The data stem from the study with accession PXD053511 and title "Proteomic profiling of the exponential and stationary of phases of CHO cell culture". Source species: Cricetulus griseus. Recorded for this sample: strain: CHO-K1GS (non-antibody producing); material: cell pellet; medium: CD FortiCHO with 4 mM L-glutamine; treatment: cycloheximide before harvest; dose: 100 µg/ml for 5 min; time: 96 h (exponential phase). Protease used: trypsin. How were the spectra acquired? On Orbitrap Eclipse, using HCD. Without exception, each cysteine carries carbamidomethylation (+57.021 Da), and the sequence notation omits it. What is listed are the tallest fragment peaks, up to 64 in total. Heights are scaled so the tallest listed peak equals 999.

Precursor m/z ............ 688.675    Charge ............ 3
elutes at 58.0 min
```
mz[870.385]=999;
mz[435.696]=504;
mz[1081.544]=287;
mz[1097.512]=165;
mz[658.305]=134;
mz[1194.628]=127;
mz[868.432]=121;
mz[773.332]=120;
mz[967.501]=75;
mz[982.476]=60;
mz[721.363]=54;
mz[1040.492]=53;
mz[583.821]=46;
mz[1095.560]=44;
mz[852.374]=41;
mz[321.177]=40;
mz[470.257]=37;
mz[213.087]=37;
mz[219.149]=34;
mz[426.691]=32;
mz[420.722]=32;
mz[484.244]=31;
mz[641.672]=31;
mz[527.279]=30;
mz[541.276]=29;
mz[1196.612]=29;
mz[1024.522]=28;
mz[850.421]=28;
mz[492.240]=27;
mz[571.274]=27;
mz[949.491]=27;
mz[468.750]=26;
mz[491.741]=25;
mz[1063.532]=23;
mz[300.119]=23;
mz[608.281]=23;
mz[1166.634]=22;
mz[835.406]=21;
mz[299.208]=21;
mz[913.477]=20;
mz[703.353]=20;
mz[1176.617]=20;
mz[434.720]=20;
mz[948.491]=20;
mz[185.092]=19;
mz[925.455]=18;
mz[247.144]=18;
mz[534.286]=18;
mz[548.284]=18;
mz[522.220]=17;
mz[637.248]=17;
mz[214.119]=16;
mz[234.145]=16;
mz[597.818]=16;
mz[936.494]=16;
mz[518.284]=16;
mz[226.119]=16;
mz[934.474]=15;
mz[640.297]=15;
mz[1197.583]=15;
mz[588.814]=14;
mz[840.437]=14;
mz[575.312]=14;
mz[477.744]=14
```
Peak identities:
234.145	y2 +SK
321.177	y3 +S
484.244	y4 +Y
571.274	y5 +S
658.305	y6 +S
773.332	y7 +D
870.385	y8 +P
435.696	y8^2+
492.240	y9^2+ +L
1040.492	y10 +G
1097.512	y11 +G
608.281	b6
721.363	b7 +L
868.432	b8 +F
434.720	b8^2+
967.501	b9 +V
1024.522	b10 +G
1081.544	b11 +G
541.276	b11^2+
1194.628	b12 +L
597.818	b12^2+
640.297	y6-H2O
852.374	y8-H2O
426.691	y8-H2O^2+
703.353	b7-H2O
850.421	b8-H2O
949.491	b9-H2O
1063.532	b11-H2O
1176.617	b12-H2O
588.814	b12-H2O^2+
840.437	a8
1166.634	a12
185.092	internal-PD-CO
213.087	internal-PD
214.119	internal-VGG
219.149	internal-FV-CO
226.119	internal-PQ
247.144	internal-FV
300.119	internal-PDS
637.248	internal-PDSSYS
Peptide call: GPQSHTLFVGGLPDSSYSSK
Conf.: very strong, 99%
Runners-up: none close
Modified residues: none; Formula: C91H138N24O31; Bond coverage: 13 of 19; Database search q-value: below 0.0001; Precursor neutral mass: 2063.003 Da; Residues whose order the peaks leave open: G1-T6, S19-K20